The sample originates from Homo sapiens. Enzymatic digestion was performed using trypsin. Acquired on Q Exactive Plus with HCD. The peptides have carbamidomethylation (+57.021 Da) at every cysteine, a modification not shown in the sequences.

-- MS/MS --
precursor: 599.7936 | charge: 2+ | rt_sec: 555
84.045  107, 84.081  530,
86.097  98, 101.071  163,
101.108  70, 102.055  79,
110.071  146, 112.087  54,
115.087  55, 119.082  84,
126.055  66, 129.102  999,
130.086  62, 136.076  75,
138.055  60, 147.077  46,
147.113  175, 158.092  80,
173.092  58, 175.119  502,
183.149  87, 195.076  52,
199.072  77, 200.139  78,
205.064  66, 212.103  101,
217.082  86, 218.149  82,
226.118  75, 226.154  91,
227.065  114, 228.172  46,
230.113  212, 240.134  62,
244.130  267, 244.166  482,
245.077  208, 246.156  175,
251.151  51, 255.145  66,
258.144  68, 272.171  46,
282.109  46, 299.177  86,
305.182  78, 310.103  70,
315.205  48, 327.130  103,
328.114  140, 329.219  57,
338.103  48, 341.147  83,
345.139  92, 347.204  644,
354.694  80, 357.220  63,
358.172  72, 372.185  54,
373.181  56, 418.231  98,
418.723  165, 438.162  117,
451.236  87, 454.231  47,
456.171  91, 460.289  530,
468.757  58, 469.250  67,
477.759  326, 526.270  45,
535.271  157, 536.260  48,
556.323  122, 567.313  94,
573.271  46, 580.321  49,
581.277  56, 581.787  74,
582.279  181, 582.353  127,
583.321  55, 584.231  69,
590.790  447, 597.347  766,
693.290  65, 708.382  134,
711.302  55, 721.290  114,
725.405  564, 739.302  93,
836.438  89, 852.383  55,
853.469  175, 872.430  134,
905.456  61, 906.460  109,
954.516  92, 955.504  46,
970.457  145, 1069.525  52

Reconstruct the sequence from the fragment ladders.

The precursor ion (m/z 599.7936, charge 2+) has a neutral mass of 1197.573 Da.

y ions, from the C-terminus, starting at water plus a proton (19.018):
y1 175.119: +156.101 = R
y2 246.156: +71.037 = A
y3 347.204: +101.048 = T
y4 460.289: +113.085 = L/I
y5 597.347: +137.058 = H
y6 725.405: +128.058 = Q
y7 853.469: +128.064 = Q
y8 954.516: +101.047 = T
y9 1069.525: +115.009 = tentatively D
Last y ion to whole peptide (MH+): 129.05 = E

Here is the b series, read from the N-terminus and starting from a proton (1.007):
b2 245.077: +244.070 = possibly D + E, or M(+15.99) + P (order not shown)
b? 739.302: +494.225 = a stretch that the mass alone does not identify
b? 852.383: +113.081 = L/I
MH+ minus water minus the last b ion: 328.19 = a stretch that the mass alone does not identify

Combined: E<115.009>TQQHLTAR. These steps give only the mass of each gap. Read L as L or I.

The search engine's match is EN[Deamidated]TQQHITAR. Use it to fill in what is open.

115.009 Da is N[Deamidated], whose residues add up to 115.027.
Peptide mass: 1197.574 Da (calculated).

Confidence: 99%
Annotation: y(1) (175.119); y(2) (246.156); y(3) (347.204); y(4) (460.289); y(5) (597.347); y(5)(2+) (299.177); y(6) (725.405); y(7) (853.469); y(8) (954.516); y(8)(2+) (477.759); y(9) (1069.525); y(9)(2+) (535.271); b(2) (245.077); b(6) (739.302); b(7) (852.383); y(1)-NH3 (158.092); y(5)-NH3 (580.321); y(6)-NH3 (708.382); y(6)-NH3(2+) (354.694); y(7)-NH3 (836.438); y(7)-H2O(2+) (418.231); y(7)-NH3(2+) (418.723); y(8)-H2O(2+) (468.757); y(8)-NH3(2+) (469.250); y(9)-H2O(2+) (526.270); b(2)-H2O (227.065); b(3)-H2O (328.114); b(4)-H2O (456.171); b(5)-H2O (584.231); b(6)-H2O (721.290); a(1) (102.055); a(2) (217.082); a(6) (711.302); prec-H2O(2+) (590.790); internal-TA (173.092); internal-TQ-H2O (212.103); internal-TQ (230.113); internal-HI (251.151); internal-N[Deamidated]TQ-H2O (327.130); internal-N[Deamidated]TQ (345.139); internal-TQQ (358.172); immonium E-H2O (84.045); immonium L/I (86.097); immonium Q (101.071); immonium H (110.071); immonium R-NH3 (112.087)